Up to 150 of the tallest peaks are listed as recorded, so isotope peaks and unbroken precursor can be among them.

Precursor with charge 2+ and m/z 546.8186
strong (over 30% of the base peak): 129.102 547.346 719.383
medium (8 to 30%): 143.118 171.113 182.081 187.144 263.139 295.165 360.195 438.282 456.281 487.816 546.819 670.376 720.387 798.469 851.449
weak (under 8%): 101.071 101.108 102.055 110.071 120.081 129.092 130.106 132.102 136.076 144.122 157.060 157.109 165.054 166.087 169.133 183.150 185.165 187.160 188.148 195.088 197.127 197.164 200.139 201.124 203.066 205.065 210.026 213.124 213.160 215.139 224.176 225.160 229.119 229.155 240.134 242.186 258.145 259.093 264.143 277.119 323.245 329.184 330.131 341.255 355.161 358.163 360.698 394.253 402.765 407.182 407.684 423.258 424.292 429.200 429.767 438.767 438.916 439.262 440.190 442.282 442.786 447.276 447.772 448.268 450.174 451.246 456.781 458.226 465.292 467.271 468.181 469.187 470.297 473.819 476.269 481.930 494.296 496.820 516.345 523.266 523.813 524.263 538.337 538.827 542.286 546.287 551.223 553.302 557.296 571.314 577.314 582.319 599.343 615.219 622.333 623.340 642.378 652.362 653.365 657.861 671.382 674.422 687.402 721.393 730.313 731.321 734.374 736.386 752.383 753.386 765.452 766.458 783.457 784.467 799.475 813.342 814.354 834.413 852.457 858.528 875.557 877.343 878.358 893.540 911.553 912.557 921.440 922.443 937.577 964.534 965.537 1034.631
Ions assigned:
182.081 → y1
295.165 → y2
423.258 → y3
494.296 → y4
752.383 → y6
851.449 → y7
964.534 → y8
242.186 → b2
341.255 → b3
470.297 → b4
599.343 → b5
670.376 → b6
798.469 → b7
911.553 → b8
456.281 → b8++
734.374 → y6-H2O
224.176 → b2-H2O
225.160 → b2-NH3
323.245 → b3-H2O
652.362 → b6-H2O
893.540 → b8-H2O
447.276 → b8-H2O++
447.772 → b8-NH3++
101.108 → a1
642.378 → a6
546.819 → p++
330.131 → int. EEA
358.163 → int. VEE
429.200 → int. VEEA
458.226 → int. EEAK
102.055 → imm E
136.076 → imm Y
456.781 → b8++ M+1
653.365 → b6-H2O M+1
671.382 → b6 M+1
753.386 → y6 M+1
799.475 → b7 M+1
852.457 → y7 M+1
912.557 → b8 M+1
965.537 → y8 M+1
Top hit: KLVEEAKLY - 99%
Chemical formula: C51H85N11O15 | Theoretical neutral mass: 1091.6227 Da | Intensity explained: 25% | Bonds covered: 8 of 8 | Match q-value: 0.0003 | From protein: GrpE protein homolog 1, mitochondrial (GRPEL1, Q9HAV7) | Residues: 94-102 | Peptide ends: one end was not made by the enzyme | Order not shown by the fragments: none

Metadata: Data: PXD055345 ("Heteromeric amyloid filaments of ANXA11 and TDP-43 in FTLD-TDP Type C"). Sample: Homo sapiens. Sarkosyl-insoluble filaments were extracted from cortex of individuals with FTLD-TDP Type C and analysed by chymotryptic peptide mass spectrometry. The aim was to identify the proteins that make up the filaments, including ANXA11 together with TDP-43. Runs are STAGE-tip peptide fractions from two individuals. Proteolysis: chymotrypsin. MS2 spectra: HCD, acquired on Q Exactive Plus.